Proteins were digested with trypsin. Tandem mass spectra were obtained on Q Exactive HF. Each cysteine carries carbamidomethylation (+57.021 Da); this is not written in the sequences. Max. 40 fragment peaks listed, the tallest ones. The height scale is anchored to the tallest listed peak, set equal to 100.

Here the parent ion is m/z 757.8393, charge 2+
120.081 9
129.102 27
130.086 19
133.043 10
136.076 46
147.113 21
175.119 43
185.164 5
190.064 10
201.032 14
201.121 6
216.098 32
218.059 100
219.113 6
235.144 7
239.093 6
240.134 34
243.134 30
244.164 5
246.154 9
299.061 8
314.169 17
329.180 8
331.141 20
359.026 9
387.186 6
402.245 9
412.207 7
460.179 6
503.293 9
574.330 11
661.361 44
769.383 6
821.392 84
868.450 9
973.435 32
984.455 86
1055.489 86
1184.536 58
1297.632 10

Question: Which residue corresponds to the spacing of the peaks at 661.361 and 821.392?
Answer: Gap of 160.031 observed, consistent with residue mass 160.031 for cysteine (C) with carbamidomethylation.

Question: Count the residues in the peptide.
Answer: It has 14 residues.

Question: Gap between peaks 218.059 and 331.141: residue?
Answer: A gap of 113.082 fits leucine or isoleucine (L/I), residue mass 113.084.

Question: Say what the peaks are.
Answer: y1 175.119 | y2 246.154 | y4 402.245 | y5 503.293 | y6 574.330 | y7 661.361 | y8 821.392 | y9 984.455 | y10 1055.489 | y11 1184.536 | b2 218.059 | b3 331.141 | a2 190.064 | int. LE 243.134 | int. LEA 314.169 | int. ATGV 329.180 | imm. C(cam) 133.043 | imm. Y 136.076

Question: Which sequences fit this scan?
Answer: GCLEAYCSATGVAR (high, 99%)

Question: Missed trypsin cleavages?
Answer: No, none.

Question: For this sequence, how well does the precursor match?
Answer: Error in ppm: -0.9 (calculated m/z 757.8400).

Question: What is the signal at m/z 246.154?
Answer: m/z: 246.154 | Ion: y2 | Description: the last 2 residues (AR), charge 1+